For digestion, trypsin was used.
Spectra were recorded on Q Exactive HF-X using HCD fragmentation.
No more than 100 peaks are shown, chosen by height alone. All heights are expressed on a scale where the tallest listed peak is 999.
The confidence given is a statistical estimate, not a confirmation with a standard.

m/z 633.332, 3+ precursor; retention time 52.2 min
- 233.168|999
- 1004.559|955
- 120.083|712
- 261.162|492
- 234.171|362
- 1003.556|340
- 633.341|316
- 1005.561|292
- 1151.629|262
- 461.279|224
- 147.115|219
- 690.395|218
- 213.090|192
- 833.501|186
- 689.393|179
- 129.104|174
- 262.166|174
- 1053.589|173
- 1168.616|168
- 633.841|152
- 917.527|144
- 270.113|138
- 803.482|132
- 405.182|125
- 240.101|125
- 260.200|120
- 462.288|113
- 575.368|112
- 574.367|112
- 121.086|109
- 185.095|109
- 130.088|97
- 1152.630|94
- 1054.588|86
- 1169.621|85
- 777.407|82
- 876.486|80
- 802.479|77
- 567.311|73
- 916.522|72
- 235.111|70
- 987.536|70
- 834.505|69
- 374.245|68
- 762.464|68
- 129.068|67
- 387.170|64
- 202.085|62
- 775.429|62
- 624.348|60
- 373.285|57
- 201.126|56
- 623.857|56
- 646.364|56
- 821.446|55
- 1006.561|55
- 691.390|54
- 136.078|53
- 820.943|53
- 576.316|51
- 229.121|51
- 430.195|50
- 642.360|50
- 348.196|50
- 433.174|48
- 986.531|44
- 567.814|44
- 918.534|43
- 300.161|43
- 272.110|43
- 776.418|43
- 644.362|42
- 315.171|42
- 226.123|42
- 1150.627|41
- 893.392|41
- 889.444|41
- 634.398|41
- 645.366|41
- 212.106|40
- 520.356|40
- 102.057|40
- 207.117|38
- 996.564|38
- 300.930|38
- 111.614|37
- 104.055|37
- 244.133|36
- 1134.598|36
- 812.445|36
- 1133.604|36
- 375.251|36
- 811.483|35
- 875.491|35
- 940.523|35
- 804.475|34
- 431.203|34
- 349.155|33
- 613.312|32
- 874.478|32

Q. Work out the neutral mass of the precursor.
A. 1896.974 Da, where the mass equals 3 times (m/z − 1.00728).

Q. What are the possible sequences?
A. EQEDLTNKEFYQLLK
Conf.: confident, 99%
Runners-up: nothing close

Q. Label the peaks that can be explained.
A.
147.115: y(1)
260.200: y(2)
373.285: y(3)
811.483: y(6)
940.523: y(7)
642.360: y(10) 2+
820.943: y(13) 2+
129.104: y(1)-H2O
130.088: y(1)-NH3
690.395: y(11)-NH3 2+
240.101: b(2)-H2O
102.057: a(1)
120.083: immonium F
136.078: immonium Y
121.086: immonium F M+1
821.446: y(13) 2+ M+1
Probably mixed in: IFSNLDISLNK (2+), giving b(2) 261.162, b(3) 348.196, y(3) 374.245, y(4) 461.279, y(5) 574.367, y(6) 689.393, y(7) 802.479, y(8) 916.522, b(9) 1003.556, y(10) 1150.627